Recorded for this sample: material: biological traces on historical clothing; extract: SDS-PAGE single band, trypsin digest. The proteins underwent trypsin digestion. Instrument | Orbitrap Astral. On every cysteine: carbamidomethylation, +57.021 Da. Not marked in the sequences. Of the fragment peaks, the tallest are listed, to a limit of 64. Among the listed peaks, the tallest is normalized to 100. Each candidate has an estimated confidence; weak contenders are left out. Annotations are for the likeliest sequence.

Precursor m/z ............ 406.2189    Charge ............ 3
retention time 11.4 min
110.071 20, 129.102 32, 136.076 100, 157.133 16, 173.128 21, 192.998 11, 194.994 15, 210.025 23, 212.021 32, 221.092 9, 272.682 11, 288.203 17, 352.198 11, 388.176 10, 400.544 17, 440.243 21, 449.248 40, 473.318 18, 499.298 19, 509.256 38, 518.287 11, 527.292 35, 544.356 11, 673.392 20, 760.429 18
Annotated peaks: Imm-H 110.071, Imm-Y 136.076, b2 221.092, y5++ 272.682, y2 288.203, parent-NH3+++ 400.544, y8-H2O++ 440.243, y8++ 449.248, y4 473.318, y10-H2O++ 518.287, y10++ 527.292, y5 544.356, y6 673.392, y7 760.429
Best match: YGVHSEAGKLR
Confidence in the match: very high
PTMs: none
Formula: C53H85N17O16
Monoisotopic mass: 1215.6360 Da
Explained intensity: 61%
Residues whose order the peaks leave open: G8-K9, L10-R11